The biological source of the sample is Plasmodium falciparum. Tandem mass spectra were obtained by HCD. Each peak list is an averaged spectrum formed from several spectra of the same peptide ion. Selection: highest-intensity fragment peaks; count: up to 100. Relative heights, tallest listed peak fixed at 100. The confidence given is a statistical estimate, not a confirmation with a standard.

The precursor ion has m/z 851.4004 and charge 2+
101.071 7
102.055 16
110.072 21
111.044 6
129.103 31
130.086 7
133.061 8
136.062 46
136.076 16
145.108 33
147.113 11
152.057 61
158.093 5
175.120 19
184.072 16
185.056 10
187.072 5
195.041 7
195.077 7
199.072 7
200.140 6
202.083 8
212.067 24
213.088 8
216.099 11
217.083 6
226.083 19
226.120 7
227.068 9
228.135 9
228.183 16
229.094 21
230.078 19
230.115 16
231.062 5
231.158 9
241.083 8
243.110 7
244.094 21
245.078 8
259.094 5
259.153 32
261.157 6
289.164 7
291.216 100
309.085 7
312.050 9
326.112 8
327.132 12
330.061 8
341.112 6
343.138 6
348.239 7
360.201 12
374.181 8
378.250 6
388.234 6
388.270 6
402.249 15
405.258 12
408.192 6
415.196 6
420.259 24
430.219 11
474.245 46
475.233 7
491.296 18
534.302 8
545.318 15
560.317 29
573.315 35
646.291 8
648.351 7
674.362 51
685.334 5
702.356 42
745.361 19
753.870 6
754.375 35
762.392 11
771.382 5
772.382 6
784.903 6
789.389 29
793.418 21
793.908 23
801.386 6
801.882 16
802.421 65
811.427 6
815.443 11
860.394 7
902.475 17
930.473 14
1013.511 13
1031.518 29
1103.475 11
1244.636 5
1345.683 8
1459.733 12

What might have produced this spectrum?
1) [iTRAQ4plex]-NTNVEIDNS[Phospho]AEK[iTRAQ4plex] [almost certain, 99%]

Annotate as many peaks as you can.
y1 291.216
p-H3PO4^2 802.421
y5-H3PO4 674.362
b3 474.245
b5 702.356
b4 573.315
whole tag 145.108
b1 259.153
y4-H3PO4 560.317
y6-H3PO4 789.389
y8-H3PO4 1031.518
y2 420.259
y3 491.296
y7-H3PO4 902.475
E immonium 102.055
a4 545.318
y2-H2O 402.249
b7 930.473
b2 360.201
b6 815.443
a1 231.158
y11-H3PO4 1345.683
y10-H3PO4 1244.636
b5-NH3 685.334

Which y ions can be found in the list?
y1, y2 and y3.

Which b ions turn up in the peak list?
b1, b2, b3, b4, b5, b6 and b7.

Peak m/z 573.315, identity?
It is b4 at m/z 573.315: the first 4 residues (NTNV), charge 1+.